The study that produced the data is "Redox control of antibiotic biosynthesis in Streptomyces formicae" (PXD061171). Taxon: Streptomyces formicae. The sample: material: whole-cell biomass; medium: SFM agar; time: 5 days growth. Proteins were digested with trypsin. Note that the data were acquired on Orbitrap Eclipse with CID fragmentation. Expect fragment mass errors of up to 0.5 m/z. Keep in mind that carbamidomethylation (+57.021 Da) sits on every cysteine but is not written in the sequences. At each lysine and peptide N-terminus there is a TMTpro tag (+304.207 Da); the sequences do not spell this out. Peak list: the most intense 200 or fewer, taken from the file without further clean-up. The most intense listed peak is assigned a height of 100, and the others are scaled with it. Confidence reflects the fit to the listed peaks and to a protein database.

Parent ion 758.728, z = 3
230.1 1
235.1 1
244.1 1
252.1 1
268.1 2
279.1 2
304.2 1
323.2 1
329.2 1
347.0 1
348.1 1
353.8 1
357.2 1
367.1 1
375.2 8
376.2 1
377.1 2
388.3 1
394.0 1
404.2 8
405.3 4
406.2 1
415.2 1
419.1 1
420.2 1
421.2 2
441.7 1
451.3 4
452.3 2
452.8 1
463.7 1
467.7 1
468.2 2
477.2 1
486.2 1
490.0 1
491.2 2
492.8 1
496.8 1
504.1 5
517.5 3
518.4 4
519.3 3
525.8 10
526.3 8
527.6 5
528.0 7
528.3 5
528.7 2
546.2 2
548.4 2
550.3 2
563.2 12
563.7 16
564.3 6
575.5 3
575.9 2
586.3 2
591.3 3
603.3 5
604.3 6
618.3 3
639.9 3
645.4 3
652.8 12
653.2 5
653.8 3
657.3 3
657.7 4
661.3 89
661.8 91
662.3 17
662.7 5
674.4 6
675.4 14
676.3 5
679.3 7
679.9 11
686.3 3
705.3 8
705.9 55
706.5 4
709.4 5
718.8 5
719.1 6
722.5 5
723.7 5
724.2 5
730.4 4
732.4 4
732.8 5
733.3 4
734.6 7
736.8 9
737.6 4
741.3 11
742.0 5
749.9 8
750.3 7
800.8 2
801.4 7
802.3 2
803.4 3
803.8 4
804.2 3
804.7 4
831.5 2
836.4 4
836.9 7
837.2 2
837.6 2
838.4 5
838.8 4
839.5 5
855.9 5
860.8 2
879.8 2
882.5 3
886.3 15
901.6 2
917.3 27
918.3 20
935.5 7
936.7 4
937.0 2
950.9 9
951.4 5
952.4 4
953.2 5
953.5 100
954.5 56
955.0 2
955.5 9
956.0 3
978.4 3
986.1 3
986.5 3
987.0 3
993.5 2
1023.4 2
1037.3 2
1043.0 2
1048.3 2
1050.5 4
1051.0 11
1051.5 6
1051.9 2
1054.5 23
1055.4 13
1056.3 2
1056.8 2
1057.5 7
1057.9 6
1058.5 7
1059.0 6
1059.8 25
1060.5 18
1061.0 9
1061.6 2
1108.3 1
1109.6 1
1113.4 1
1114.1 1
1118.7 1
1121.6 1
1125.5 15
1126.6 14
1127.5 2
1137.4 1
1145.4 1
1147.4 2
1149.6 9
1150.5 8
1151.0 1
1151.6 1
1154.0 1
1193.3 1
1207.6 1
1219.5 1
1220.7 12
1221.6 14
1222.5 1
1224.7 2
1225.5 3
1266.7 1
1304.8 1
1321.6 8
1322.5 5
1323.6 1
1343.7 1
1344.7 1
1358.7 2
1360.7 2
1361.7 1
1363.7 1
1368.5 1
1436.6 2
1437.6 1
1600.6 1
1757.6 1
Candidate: VLSAYDPVAHNEAVEAER (confidence 0.99)
Mods: only the fixed ones | Chemical formula: C93[13C]7H157N25[15N]2O33 | Theoretical neutral mass: 2273.1613 Da | Intensity explained: 42% | Cleavages seen: 17 of 17 | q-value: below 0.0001 | Protein's organism: Streptomyces formicae
Peaks accounted for:
mz,ion
375.2,y3
603.3,y5
674.4,y6
803.4,y7
917.3,y8
1054.5,y9
1125.5,y10
563.7,y10^2
1224.7,y11
1321.6,y12
661.8,y12^2
1436.6,y13
718.8,y13^2
404.2,b1
517.5,b2
604.3,b3
675.4,b4
838.4,b5
953.5,b6
525.8,b7^2
1149.6,b8
1220.7,b9
736.8,b11^2
886.3,b14^2
950.9,b15^2
986.1,b16^2
1051.0,b17^2
935.5,b6-H2O
652.8,y12-NH3^2 or y12-H2O^2
376.2,y3 iso1
676.3,b4 iso1
936.7,b6-H2O iso1
954.5,b6 iso1
1055.4,y9 iso1
1322.5,y12 iso1
1437.6,y13 iso1